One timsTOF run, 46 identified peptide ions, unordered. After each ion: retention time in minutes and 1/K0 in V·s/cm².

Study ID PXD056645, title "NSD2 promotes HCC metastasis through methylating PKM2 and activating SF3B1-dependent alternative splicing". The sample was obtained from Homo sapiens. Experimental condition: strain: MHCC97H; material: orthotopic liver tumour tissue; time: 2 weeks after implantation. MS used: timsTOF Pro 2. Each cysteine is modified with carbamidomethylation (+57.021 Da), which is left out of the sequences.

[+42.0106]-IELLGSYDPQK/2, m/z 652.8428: 36.8 min, 1/K0 0.946
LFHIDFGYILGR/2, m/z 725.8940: 56.1 min, 1/K0 1.034
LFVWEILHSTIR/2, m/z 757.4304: 55.7 min, 1/K0 1.077
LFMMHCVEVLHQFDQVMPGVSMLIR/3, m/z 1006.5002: 58.6 min, 1/K0 1.101
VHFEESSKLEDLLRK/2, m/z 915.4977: 34.5 min, 1/K0 1.191
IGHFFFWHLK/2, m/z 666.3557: 44.1 min, 1/K0 0.985
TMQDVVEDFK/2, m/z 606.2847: 16.9 min, 1/K0 0.920
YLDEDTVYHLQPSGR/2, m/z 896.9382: 30.6 min, 1/K0 1.110
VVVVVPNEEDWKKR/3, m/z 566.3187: 29.6 min, 1/K0 0.836
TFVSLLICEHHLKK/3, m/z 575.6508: 35.9 min, 1/K0 0.873
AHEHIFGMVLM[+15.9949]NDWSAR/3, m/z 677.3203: 43.2 min, 1/K0 0.877
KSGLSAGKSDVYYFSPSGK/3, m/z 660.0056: 25.5 min, 1/K0 0.863
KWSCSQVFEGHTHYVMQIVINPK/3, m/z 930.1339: 39.8 min, 1/K0 1.044
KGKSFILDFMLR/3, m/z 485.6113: 49.0 min, 1/K0 0.797
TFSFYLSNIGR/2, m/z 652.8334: 49.1 min, 1/K0 0.938
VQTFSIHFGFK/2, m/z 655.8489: 43.8 min, 1/K0 0.985
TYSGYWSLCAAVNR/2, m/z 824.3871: 42.3 min, 1/K0 1.051
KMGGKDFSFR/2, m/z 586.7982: 16.9 min, 1/K0 0.911
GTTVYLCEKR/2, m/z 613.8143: 15.5 min, 1/K0 0.922
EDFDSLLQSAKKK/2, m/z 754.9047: 31.0 min, 1/K0 1.036
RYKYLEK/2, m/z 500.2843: 9.1 min, 1/K0 0.857
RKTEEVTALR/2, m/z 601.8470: 9.4 min, 1/K0 0.926
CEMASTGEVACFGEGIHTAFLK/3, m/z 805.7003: 46.1 min, 1/K0 1.041
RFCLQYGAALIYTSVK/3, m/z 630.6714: 48.9 min, 1/K0 0.915
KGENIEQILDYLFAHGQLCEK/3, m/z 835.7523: 58.3 min, 1/K0 1.051
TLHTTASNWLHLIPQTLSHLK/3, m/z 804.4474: 51.0 min, 1/K0 1.057
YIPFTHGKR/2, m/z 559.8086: 15.6 min, 1/K0 0.904
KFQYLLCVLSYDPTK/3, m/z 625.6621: 51.7 min, 1/K0 0.882
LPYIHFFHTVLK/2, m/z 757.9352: 44.9 min, 1/K0 1.080
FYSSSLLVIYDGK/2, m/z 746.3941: 49.2 min, 1/K0 1.032
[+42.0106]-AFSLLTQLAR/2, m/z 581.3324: 27.9 min, 1/K0 0.916
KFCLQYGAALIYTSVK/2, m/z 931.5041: 48.7 min, 1/K0 1.175
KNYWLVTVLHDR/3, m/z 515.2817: 39.5 min, 1/K0 0.817
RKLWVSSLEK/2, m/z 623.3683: 22.7 min, 1/K0 0.947
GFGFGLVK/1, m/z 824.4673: 41.4 min, 1/K0 1.314
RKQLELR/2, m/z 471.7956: 8.9 min, 1/K0 0.868
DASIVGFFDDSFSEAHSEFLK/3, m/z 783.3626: 58.4 min, 1/K0 0.989
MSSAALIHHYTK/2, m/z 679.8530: 17.7 min, 1/K0 1.028
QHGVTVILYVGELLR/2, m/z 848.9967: 54.0 min, 1/K0 1.140
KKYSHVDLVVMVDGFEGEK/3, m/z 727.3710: 38.8 min, 1/K0 0.916
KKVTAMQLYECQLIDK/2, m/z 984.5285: 32.0 min, 1/K0 1.177
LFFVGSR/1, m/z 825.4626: 36.6 min, 1/K0 1.314
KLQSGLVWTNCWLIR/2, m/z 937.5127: 51.0 min, 1/K0 1.175
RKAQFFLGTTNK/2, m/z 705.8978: 18.7 min, 1/K0 0.991
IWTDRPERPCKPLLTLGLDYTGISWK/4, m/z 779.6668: 50.0 min, 1/K0 1.020
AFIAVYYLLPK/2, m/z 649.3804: 58.0 min, 1/K0 1.018